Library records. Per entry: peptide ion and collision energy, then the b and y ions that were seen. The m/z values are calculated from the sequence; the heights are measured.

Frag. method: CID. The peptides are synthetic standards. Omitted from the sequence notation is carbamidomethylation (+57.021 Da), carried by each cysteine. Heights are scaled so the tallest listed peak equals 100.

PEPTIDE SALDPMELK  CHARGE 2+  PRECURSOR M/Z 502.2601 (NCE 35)
```text
  147.113 → 1 "y1"
  159.076 → 17 "b2"
  260.197 → 8 "y2"
  272.160 → 18 "b3"
  309.170 → 5 "y5++"
  366.683 → 1 "y6++"
  387.187 → 36 "b4"
  389.239 → 2 "y3"
  423.225 → 45 "y7++"
  458.744 → 4 "y8++"
  484.240 → 2 "b5"
  520.280 → 1 "y4"
  615.281 → 2 "b6"
  617.333 → 65 "y5"
  732.360 → 73 "y6"
  744.323 → 11 "b7"
  845.444 → 100 "y7"
  857.407 → 5 "b8"
  916.481 → 1 "y8"
```

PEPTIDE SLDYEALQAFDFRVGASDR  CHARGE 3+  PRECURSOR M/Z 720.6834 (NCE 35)
```text
  201.123 → 1 "b2"
  253.122 → 1 "y5++"
  290.146 → 1 "y2"
  302.656 → 1 "y6++"
  316.150 → 19 "b3"
  377.178 → 2 "y3"
  380.707 → 4 "y7++"
  448.215 → 3 "y4"
  454.241 → 26 "y8++"
  479.214 → 8 "b4"
  505.237 → 17 "y5"
  511.754 → 31 "y9++"
  585.289 → 48 "y10++"
  604.305 → 9 "y6"
  608.256 → 15 "b5"
  620.807 → 39 "y11++"
  679.293 → 17 "b6"
  684.836 → 90 "y12++"
  741.378 → 60 "y13++"
  776.897 → 100 "y14++"
  792.377 → 15 "b7"
  841.418 → 94 "y15++"
  892.436 → 3 "b16++"
  907.474 → 6 "y8"
  920.436 → 12 "b8"
  922.950 → 58 "y16++"
  935.952 → 5 "b17++"
  991.473 → 14 "b9"
  993.466 → 4 "b18++"
  1022.501 → 1 "y9"
  1037.005 → 2 "y18++"
  1138.542 → 10 "b10"
  1169.570 → 1 "y10"
  1240.607 → 1 "y11"
  1253.568 → 2 "b11"
  1400.637 → 1 "b12"
  1556.738 → 1 "b13"
```

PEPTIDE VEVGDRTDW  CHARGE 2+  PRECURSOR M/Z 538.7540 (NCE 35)
```text
  205.097 → 17 "y1"
  229.118 → 55 "b2"
  289.140 → 1 "y4++"
  320.124 → 4 "y2"
  328.187 → 11 "b3"
  375.164 → 1 "y6++"
  385.208 → 3 "b4"
  421.172 → 2 "y3"
  424.698 → 20 "y7++"
  436.709 → 6 "b8++"
  489.220 → 5 "y8++"
  500.235 → 2 "b5"
  577.273 → 3 "y4"
  656.336 → 4 "b6"
  692.300 → 6 "y5"
  749.321 → 47 "y6"
  757.384 → 6 "b7"
  848.390 → 100 "y7"
  872.411 → 33 "b8"
  977.432 → 3 "y8"
```

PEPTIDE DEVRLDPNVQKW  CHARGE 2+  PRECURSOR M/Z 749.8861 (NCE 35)
```text
  245.077 → 1 "b2"
  333.192 → 6 "y2"
  344.145 → 1 "b3"
  364.682 → 1 "b6++"
  386.211 → 1 "y6++"
  413.209 → 1 "b7++"
  461.251 → 3 "y3"
  470.230 → 2 "b8++"
  500.246 → 2 "b4"
  500.267 → 2 "y8++"
  519.764 → 5 "b9++"
  560.319 → 1 "y4"
  578.317 → 1 "y9++"
  583.794 → 1 "b10++"
  613.330 → 6 "b5"
  627.851 → 19 "y10++"
  647.841 → 1 "b11++"
  674.362 → 1 "y5"
  692.373 → 12 "y11++"
  728.357 → 100 "b6"
  771.415 → 69 "y6"
  825.410 → 1 "b7"
  886.442 → 1 "y7"
  939.453 → 8 "b8"
  999.526 → 1 "y8"
  1038.521 → 22 "b9"
  1155.627 → 1 "y9"
  1166.580 → 33 "b10"
  1254.695 → 1 "y10"
  1294.675 → 3 "b11"
```